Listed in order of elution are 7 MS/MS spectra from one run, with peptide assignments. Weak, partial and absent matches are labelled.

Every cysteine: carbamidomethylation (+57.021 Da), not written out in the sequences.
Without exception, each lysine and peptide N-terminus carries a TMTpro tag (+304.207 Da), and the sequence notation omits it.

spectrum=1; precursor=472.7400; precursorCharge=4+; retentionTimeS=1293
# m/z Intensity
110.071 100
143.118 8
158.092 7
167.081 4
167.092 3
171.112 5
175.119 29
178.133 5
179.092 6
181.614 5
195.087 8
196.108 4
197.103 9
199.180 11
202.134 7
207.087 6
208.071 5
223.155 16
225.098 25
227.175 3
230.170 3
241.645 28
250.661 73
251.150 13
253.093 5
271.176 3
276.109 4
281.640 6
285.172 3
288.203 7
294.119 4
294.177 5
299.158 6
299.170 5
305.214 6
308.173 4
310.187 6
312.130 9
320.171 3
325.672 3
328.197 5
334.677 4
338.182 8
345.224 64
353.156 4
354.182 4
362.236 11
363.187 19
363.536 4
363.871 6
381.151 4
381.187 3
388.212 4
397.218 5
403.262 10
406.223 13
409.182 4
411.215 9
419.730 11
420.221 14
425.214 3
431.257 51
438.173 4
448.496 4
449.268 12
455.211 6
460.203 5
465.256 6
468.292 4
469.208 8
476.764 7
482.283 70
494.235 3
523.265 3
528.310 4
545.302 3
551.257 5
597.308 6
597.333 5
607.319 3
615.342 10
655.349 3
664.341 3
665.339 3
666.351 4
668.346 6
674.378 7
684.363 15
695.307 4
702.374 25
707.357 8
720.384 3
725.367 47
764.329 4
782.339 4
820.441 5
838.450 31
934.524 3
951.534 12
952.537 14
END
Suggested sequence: GS[Phospho]PSSHLLGADHGLR (medium) / GSPS[Phospho]SHLLGADHGLR (very low)
Protein match: Pre-mRNA-processing factor 40 homolog B (PRPF40B, Q6NWY9)
Explained peaks under the best match: 110.071: immonium H, 143.118: int(LG-CO), 158.092: y1-NH3, 167.092: int(HG-CO), 171.112: int(LG), 175.119: y1, 195.087: int(HG), 197.103: int(SH-CO), 199.180: int(LL-CO), 207.087: int(SH-H2O), 223.155: int(HL-CO), 225.098: int(SH), 227.175: int(LL), 241.645: y4++, 251.150: int(HL), 253.093: int(DH), 271.176: y2-NH3, 288.203: y2, 294.119: int(SSH-H2O), 299.158: y5++, 305.214: intact tag, 308.173: int(HGL), 312.130: int(SSH), 320.171: int(SHL-H2O), 325.672: y6-H2O++, 328.197: y3-NH3, 334.677: y6++, 338.182: int(SHL), 345.224: y3, 354.182: y7-H2O++, 362.236: b1, 363.187: y7++, 363.536: y10+++, 381.151: int(GADH), 409.182: int(PSSH), 411.215: y8-NH3++, 419.730: y8++, 420.221: b6-H3PO4++, 425.214: int(SSHL), 431.257: b2-H3PO4, 460.203: b6-H2O++, 465.256: y4-NH3, 469.208: b6++, 476.764: b7-H3PO4++, 482.283: y4, 528.310: b3-H3PO4, 597.308: y5, 597.333: b10-H3PO4++, 615.342: b4-H3PO4, 668.346: y6, 695.307: b4-H2O, 702.374: b5-H3PO4, 707.357: y7-H2O, 725.367: y7, 782.339: b5-H2O, 820.441: y8-H2O, 838.450: y8, 951.534: y9, 952.537: y9 isotope

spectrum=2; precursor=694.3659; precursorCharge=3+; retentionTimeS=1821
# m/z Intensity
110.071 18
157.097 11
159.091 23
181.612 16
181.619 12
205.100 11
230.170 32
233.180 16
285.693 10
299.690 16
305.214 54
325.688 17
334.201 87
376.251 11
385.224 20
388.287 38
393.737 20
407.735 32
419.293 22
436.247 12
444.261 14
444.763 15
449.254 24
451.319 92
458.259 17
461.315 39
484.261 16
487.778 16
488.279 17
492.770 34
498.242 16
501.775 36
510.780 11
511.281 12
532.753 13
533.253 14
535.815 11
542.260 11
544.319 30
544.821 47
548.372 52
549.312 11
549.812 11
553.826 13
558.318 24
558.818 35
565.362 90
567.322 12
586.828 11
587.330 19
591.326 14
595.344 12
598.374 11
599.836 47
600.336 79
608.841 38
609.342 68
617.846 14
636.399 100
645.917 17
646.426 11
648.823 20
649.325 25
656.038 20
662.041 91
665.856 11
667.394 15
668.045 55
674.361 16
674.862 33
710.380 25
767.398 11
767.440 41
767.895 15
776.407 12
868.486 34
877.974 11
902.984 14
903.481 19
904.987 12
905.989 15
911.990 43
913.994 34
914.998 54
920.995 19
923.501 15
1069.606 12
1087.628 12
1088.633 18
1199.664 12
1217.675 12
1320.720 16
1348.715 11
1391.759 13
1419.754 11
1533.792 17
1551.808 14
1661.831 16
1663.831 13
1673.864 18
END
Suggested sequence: RHS[Phospho]FTSLTMANK (high)
Monoisotopic mass: 2080.0786 Da; Bond coverage: 7 of 11; Protein match: E3 ubiquitin-protein ligase SH3RF1 (SH3RF1, Q7Z6J0)
Explained peaks: 110.071: immonium H, 299.690: b2++, 305.214: intact tag, 334.201: b3-H3PO4++, 407.735: b4-H3PO4++, 451.319: y1, 458.259: b5-H3PO4++, 461.315: b1, 498.242: b5-H2O++, 501.775: b6-H3PO4++, 558.318: b7-H3PO4++, 565.362: y2, 598.374: b2, 608.841: b8-H3PO4++, 636.399: y3, 648.823: b8-H2O++, 649.325: b8-H2O++ isotope, 667.394: b3-H3PO4, 674.361: b9-H3PO4++, 767.440: y4, 868.486: y5

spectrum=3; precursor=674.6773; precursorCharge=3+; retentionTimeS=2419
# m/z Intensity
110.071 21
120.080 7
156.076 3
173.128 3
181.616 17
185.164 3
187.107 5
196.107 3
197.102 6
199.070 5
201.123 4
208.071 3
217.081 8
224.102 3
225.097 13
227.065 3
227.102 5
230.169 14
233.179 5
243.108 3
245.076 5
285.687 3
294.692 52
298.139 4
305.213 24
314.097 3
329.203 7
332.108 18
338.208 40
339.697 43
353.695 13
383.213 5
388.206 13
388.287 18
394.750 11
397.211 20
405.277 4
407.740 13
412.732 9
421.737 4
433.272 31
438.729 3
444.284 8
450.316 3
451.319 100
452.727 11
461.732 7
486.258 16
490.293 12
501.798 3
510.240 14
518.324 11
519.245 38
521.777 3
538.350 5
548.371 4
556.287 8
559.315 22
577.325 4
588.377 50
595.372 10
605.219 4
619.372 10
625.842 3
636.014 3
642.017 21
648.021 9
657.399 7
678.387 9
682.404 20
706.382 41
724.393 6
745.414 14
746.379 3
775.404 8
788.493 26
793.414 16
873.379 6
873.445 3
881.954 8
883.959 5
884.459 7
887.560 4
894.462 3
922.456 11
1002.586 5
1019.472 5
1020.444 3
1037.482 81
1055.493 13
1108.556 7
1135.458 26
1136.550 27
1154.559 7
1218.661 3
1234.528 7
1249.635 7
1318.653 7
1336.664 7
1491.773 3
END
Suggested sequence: QGS[Phospho]FSEDVISHK (medium) / QGSFS[Phospho]EDVISHK (very low)
Protein match: Microtubule-actin cross-linking factor 1, isoforms 1/2/3/4/5 (MACF1, Q9UPN3)
Explained peaks under the best match: 110.071: immonium H, 120.080: immonium F, 173.128: int(IS-CO), 197.102: int(SH-CO), 199.070: int(SE-H2O), 201.123: int(IS), 217.081: int(SE), 225.097: int(SH), 227.065: int(ED-H2O), 245.076: int(ED), 294.692: y2++, 305.213: intact tag, 314.097: int(SED-H2O), 329.203: y3-H2O++, 332.108: int(SED), 338.208: y3++, 394.750: y4++, 405.277: a1, 433.272: b1, 444.284: y5++, 451.319: y1, 490.293: b2, 501.798: y6++, 559.315: b3-H3PO4, 588.377: y2, 642.017: precursor-H3PO4+++, 657.399: y3-H2O, 706.382: b4-H3PO4, 788.493: y4, 793.414: b5-H3PO4, 873.379: b5-H2O, 887.560: y5, 922.456: b6-H3PO4, 1002.586: y6, 1037.482: b7-H3PO4, 1135.458: b7, 1136.550: b8-H3PO4, 1218.661: y8, 1234.528: b8, 1249.635: b9-H3PO4, 1336.664: b10-H3PO4, 1491.773: y11-H3PO4

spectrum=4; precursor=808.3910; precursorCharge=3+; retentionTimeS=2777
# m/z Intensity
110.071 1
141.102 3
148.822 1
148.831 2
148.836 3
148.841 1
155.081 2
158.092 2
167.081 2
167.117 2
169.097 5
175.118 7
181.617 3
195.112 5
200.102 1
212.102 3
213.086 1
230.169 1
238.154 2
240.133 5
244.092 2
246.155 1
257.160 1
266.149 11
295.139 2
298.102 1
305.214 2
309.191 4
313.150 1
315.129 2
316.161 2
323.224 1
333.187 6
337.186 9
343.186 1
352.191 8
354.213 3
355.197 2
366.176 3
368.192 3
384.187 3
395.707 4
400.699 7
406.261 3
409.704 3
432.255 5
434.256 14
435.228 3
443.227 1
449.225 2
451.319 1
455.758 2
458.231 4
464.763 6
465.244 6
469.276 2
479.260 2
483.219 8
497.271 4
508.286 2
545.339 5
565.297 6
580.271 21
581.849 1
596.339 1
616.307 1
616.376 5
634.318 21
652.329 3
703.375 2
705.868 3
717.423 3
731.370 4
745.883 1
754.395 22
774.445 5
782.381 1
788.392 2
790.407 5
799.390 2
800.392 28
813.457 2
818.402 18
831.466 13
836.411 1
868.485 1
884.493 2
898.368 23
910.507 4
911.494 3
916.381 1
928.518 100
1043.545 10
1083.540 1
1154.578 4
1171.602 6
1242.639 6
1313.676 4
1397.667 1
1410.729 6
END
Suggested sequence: EMS[Phospho]PSPPAAQDPGGTALVSAR (low) / EMSPS[Phospho]PPAAQDPGGTALVSAR (low)
Protein match: Centrosomal protein of 170 kDa protein B (CEP170B, Q9Y4F5)
Explained peaks under the best match: 141.102: int(PA-CO), 155.081: int(PG), 158.092: y1-NH3, 167.117: int(PP-CO), 169.097: int(PA), 175.118: y1, 195.112: int(PP), 200.102: int(AQ), 212.102: int(PGG), 213.086: int(DP), 240.133: int(PAA), 244.092: int(QD), 246.155: y2, 266.149: int(PPA), 305.214: intact tag, 313.150: int(PGGT), 315.129: int(AQD), 316.161: y3-NH3, 333.187: y3, 337.186: int(PPAA), 368.192: int(PAAQ), 384.187: int(PGGTA), 406.261: a1, 432.255: y4, 434.256: b1, 455.758: y10-H2O++, 464.763: y10++, 465.244: int(PPAAQ), 483.219: int(PAAQD), 497.271: int(PGGTAL), 545.339: y5, 565.297: b2, 580.271: int(PPAAQD), 616.376: y6, 634.318: b3-H3PO4, 705.868: y15++, 717.423: y7, 731.370: b4-H3PO4, 745.883: y16-NH3++, 754.395: y16++, 774.445: y8, 813.457: y9-H2O, 818.402: b5-H3PO4, 831.466: y9, 898.368: b5-H2O, 910.507: y10-H2O, 911.494: y10-NH3, 916.381: b5, 928.518: y10, 1043.545: y11, 1083.540: b8-H3PO4, 1154.578: b9-H3PO4, 1171.602: y12, 1242.639: y13, 1313.676: y14, 1397.667: b11-H3PO4, 1410.729: y15

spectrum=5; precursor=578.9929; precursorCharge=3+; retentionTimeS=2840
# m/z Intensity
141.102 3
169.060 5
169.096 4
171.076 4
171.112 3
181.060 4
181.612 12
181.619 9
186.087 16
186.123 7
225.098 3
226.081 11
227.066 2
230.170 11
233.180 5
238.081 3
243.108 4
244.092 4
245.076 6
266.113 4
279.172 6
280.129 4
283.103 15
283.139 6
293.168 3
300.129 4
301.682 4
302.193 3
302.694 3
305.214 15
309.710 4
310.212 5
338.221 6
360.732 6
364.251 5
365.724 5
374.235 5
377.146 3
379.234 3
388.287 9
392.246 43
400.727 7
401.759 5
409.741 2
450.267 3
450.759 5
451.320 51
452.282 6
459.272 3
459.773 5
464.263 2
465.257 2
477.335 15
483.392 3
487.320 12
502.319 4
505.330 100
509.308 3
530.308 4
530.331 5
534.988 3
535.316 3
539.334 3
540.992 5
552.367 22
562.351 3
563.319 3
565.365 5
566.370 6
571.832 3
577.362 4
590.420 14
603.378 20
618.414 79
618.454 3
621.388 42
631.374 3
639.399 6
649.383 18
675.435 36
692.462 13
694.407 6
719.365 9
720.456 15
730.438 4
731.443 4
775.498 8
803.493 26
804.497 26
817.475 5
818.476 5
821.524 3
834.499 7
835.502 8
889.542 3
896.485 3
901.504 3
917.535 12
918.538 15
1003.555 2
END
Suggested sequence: SLLGQNVS[Phospho]TK (high)
Monoisotopic mass: 1733.9574 Da; Bond coverage: 9 of 9; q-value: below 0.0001; Protein match: Trafficking protein particle complex subunit 9 (TRAPPC9, Q96Q05)
Explained peaks: 171.112: int(LG), 186.087: int(GQ), 243.108: int(QN), 300.129: int(GQN), 305.214: intact tag, 360.732: y4-H3PO4++, 364.251: a1, 392.246: b1, 451.320: y1, 477.335: a2, 487.320: b2-H2O, 505.330: b2, 552.367: y2, 590.420: a3, 618.414: b3, 621.388: y3-H3PO4, 675.435: b4, 719.365: y3, 720.456: y4-H3PO4, 775.498: a5, 803.493: b5, 804.497: b5 isotope, 834.499: y5-H3PO4, 889.542: a6, 917.535: b6

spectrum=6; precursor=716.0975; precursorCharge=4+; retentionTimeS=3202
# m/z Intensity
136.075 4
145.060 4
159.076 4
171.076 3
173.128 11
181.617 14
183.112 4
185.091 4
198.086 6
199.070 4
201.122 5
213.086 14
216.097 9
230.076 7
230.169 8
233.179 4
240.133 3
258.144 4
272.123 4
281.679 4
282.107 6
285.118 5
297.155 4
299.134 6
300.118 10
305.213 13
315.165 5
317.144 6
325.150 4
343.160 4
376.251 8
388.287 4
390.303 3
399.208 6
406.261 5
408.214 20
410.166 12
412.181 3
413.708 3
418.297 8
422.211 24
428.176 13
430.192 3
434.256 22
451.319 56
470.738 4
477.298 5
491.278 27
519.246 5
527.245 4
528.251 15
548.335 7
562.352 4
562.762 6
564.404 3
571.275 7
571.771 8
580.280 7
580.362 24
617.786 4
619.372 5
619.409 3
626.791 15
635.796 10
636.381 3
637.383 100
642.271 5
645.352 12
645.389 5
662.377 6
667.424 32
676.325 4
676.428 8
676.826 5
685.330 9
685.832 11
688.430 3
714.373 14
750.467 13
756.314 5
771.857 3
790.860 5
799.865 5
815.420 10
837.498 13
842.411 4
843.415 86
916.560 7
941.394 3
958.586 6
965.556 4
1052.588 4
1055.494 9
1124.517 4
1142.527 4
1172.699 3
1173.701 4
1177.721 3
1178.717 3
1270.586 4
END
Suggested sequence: EGPGS[Phospho]EPDSQVDGGLSGASLGEK (high)
Monoisotopic mass: 2860.3625 Da; Bond coverage: 11 of 22; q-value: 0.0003; Protein match: Protein PRRC2B (PRRC2B, Q5JSZ5)
Explained peaks: 145.060: int(SG), 159.076: int(AS), 173.128: int(LS-CO), 183.112: int(LS-H2O), 185.091: int(PD-CO), 198.086: int(SQ-H2O), 201.122: int(LS), 213.086: int(PD), 216.097: int(SQ), 230.076: int(DGG), 240.133: int(GLS-H2O), 258.144: int(GLS), 272.123: int(VDG), 281.679: y2-H2O++, 282.107: int(PDS-H2O), 297.155: int(SQV-H2O), 300.118: int(PDS), 305.213: intact tag, 315.165: int(SQV), 343.160: int(QVD), 406.261: a1, 428.176: int(PDSQ), 430.192: int(DSQV), 434.256: b1, 451.319: y1, 491.278: b2, 527.245: int(PDSQV), 562.352: y2-H2O, 580.362: y2, 619.372: y3-H2O, 637.383: y3, 642.271: int(PDSQVD), 645.352: b4, 714.373: b5-H3PO4, 750.467: y4, 837.498: y5, 843.415: b6-H3PO4, 941.394: b6, 965.556: y7, 1052.588: y8, 1055.494: b8-H3PO4, 1142.527: b9-H3PO4, 1270.586: b10-H3PO4

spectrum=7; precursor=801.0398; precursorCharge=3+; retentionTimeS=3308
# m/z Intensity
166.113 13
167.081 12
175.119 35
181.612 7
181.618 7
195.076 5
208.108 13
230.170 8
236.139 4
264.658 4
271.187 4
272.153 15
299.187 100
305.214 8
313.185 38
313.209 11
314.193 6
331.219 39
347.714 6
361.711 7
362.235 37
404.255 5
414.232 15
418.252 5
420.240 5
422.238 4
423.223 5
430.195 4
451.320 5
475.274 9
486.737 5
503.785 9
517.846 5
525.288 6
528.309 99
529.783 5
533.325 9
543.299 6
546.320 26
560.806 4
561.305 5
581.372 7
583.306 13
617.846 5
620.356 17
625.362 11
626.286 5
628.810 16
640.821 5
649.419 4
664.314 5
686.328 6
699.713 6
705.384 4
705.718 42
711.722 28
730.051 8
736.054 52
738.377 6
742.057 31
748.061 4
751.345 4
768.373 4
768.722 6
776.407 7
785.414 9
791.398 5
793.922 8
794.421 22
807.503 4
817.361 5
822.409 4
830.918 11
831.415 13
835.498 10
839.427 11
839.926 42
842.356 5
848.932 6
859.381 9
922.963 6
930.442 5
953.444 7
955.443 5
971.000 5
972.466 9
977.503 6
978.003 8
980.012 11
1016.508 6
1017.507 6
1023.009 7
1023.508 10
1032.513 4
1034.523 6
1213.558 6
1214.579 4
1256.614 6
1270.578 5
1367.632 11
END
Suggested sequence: GPS[Phospho]PPLNGNILSCS[Phospho]PDRR (medium) / GPS[Phospho]PPLNGNILS[Phospho]CSPDRR (very low)
Protein match: Microtubule-associated protein 1A (MAP1A, P78559)
Explained peaks under the best match: 166.113: y2++, 175.119: y1, 272.153: y4++, 305.214: intact tag, 313.209: y2-H2O, 314.193: y2-NH3, 331.219: y2, 362.235: b1, 422.238: int(PPLN), 430.195: y7-H3PO4++, 486.737: y8-H3PO4++, 525.288: y4-H2O, 528.309: b3-H3PO4, 543.299: y4, 625.362: b4-H3PO4, 626.286: b3, 628.810: y11-H3PO4++, 768.373: precursor-H3PO4+++, 835.498: b6-H3PO4, 839.427: y15-H3PO4++, 859.381: y7-H3PO4, 972.466: y8-H3PO4, 1256.614: y11-H3PO4

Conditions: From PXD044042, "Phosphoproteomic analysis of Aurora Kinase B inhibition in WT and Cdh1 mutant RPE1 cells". Taxonomy: Homo sapiens. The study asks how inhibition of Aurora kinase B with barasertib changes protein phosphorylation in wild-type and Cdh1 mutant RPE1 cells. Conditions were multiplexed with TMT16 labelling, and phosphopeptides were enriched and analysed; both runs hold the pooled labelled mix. Recorded for this sample: strain: RPE1; material: cells; tmt mix: wild type and Cdh1 mutant, barasertib and untreated. Protein digestion was performed with trypsin. Run on Orbitrap Eclipse, fragmented with HCD.